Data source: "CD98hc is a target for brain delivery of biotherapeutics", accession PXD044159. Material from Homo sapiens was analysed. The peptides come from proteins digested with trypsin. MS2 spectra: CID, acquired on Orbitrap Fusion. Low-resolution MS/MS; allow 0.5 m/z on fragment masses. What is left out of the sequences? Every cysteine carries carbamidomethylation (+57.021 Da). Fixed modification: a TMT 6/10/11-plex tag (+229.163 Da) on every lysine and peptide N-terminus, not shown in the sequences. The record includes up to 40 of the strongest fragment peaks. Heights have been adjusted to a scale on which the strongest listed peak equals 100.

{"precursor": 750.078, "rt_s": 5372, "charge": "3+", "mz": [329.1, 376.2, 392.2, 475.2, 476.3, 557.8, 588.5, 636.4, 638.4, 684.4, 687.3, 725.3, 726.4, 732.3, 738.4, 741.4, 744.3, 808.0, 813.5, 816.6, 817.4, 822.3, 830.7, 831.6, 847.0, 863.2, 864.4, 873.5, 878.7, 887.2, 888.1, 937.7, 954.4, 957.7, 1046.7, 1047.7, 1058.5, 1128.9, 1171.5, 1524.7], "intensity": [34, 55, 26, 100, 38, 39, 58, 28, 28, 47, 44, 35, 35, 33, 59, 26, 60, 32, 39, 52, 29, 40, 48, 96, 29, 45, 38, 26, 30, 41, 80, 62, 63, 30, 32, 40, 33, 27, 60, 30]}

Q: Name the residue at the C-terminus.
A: Lysine [K].

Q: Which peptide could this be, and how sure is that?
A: DEYLINSQTTEHIVK
Chance of being right: 0.99

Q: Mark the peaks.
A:
y1 376.2
y2 475.2
y2 isotope 476.3
y3 588.5
y9²⁺ 636.4
b9-H2O²⁺ 638.4
y4 725.3
prec-H2O³⁺ 744.3
b12²⁺ 830.7
b5 863.2
b13²⁺ 887.2
y13²⁺ 888.1